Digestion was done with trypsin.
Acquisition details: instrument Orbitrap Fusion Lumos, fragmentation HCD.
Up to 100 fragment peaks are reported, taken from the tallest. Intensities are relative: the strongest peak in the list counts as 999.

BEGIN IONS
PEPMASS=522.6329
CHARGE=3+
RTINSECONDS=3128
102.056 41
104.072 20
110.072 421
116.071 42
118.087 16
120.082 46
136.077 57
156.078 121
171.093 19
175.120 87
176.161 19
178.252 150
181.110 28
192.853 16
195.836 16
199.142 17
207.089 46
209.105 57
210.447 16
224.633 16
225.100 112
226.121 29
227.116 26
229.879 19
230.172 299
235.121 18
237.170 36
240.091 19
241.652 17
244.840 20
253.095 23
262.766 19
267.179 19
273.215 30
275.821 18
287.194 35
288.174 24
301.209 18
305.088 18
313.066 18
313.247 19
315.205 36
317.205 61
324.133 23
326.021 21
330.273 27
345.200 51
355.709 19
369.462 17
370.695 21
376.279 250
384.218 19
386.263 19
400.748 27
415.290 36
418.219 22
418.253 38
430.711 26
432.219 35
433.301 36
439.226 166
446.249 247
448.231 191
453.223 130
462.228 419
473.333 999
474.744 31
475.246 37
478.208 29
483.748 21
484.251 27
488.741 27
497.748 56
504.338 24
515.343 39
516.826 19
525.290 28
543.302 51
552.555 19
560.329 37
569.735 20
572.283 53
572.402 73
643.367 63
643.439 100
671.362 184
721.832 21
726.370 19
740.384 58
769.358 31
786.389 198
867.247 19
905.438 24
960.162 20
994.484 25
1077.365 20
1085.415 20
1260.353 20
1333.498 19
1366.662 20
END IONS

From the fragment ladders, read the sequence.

Converting the precursor at m/z 522.6329 (3+) to neutral mass gives 1564.877 Da.

From the C-terminus, the y series, with water plus one proton (19.018) as its origin:
y1 376.279: +357.261 = K(+229.16)
y2 473.333: +97.054 = P
y3 572.402: +99.069 = V
y4 643.439: +71.037 = A
Remaining mass between the last y ion and MH+: 922.45 = residues not identified by this step

From a start of one proton (1.007), the b ions read from the N-terminal end:
b1 317.205: +316.198 = S with the terminal +229.16
b2 446.249: +129.044 = E
b3 543.302: +97.053 = P
b4 671.362: +128.060 = Q
b5 786.389: +115.027 = D
b7 994.484: +208.095 = a gap consistent with A + H
Mass difference, last b ion to MH+ minus H2O: 553.39 = residues not identified by this step

Given the precursor mass, the b ion at 786.389 and the y ion at 643.439 break bonds that are 137.06 apart: H

Match = [TMT6plex]-SEPQDHAVPK[TMT6plex], mass (calc.) = 1564.862 Da.

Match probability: 0.99
Identified fragments:
* 102.056 = imm E
* 110.072 = imm H
* 181.110 = int(HA-CO)
* 209.105 = int(HA)
* 225.100 = int(DH-CO)
* 226.121 = int(PQ)
* 230.172 = tag ion
* 237.170 = y(2)++
* 253.095 = int(DH)
* 317.205 = b(1)
* 324.133 = int(DHA)
* 376.279 = y(1)
* 418.253 = a(2)
* 446.249 = b(2)
* 453.223 = b(6)-H2O++
* 462.228 = b(6)++
* 473.333 = y(2)
* 478.208 = int(PQDH)
* 488.741 = b(7)-H2O++
* 497.748 = b(7)++
* 525.290 = b(3)-H2O
* 543.302 = b(3)
* 572.402 = y(3)
* 643.367 = a(4)
* 643.439 = y(4)
* 671.362 = b(4)
* 769.358 = b(5)-NH3
* 786.389 = b(5)
* 905.438 = b(6)-H2O
* 994.484 = b(7)